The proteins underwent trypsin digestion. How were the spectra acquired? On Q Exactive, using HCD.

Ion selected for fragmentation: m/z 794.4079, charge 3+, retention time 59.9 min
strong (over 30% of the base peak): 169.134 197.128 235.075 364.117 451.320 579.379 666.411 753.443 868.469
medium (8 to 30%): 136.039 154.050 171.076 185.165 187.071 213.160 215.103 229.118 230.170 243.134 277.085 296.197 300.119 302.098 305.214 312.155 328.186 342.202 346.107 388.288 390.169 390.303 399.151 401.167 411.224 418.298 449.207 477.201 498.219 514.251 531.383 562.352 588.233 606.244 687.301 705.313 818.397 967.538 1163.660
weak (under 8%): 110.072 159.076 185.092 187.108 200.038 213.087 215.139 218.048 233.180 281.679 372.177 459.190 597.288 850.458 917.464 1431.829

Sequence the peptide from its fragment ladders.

The neutral mass calculated from the precursor m/z 794.4079 and charge 3+ is 2380.202 Da.

The y-ion series, read from the C-terminus, with a start of 19.018 (water plus a proton):
y1 451.320: +432.302 = K(+304.21)
y2 579.379: +128.059 = Q
y3 666.411: +87.032 = S
y4 753.443: +87.032 = S
y5 868.469: +115.026 = D
y6 967.538: +99.069 = V
y8 1163.660: +196.122 = a gap that fits P + V (order open)
Beyond the last y ion, up to the whole peptide (MH+): 1217.55 = a gap (residues unknown)

b series, reading in from the N-terminus, initial value a proton (1.007):
b2 235.075: +234.068 = a gap that fits M(+15.99) + S (order open)
b3 364.117: +129.042 = E
b4 477.201: +113.084 = L/I
b5 606.244: +129.043 = E
b6 705.313: +99.069 = V
b7 818.397: +113.084 = L/I
b8 917.464: +99.067 = V

From b 917.464, y 1163.660 and the neutral mass: 301.09 = a gap that fits D + W (order open)

Putting the steps together: <gap 234.068>ELEVLV<gap 301.09><gap 196.122>VDSSQK(tmtpro). This is not a full sequence. L stands for leucine or isoleucine, which have the same mass.

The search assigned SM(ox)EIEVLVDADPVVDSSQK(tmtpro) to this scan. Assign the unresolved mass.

- SM(ox): calculated 234.067, observed 234.068
- DAD: calculated 301.091, observed 301.09
- PV: calculated 196.121, observed 196.122
Total: 2380.200 Da calculated, 2380.202 Da from the precursor.

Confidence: high, 99%
Fragment assignments:
y1 451.32
y2 579.38
y3 666.41
y4 753.44
y5 868.47
y6 967.54
y8 1163.66
b2 235.08
b3 364.12
b4 477.20
b5 606.24
b6 705.31
b7 818.40
b8 917.46
y2-NH3 562.35
y2-NH3 2+ 281.68
y5-H2O 850.46
b2-CH4SO 171.08
b3-CH4SO 300.12
b3-H2O 346.11
b4-H2O 459.19
b5-H2O 588.23
b6-H2O 687.30
a4 449.21
internal DA-CO 159.08
internal PV-CO 169.13
internal DP-CO 185.09
internal VL-CO 185.17
internal DA 187.07
internal VD-CO 187.11
internal PV 197.13
internal DP 213.09
internal VL 213.16
internal VD 215.10
internal EI-CO 215.14
internal EV 229.12
internal EI 243.13
internal M(ox)E 277.09
internal PVV 296.20
internal DAD 302.10
internal DPV 312.16
internal LVD 328.19
internal IEV 342.20
internal EIE 372.18
internal M(ox)EI 390.17
internal DADP 399.15
internal VDAD 401.17
internal DPVV 411.22
tag ion 305.21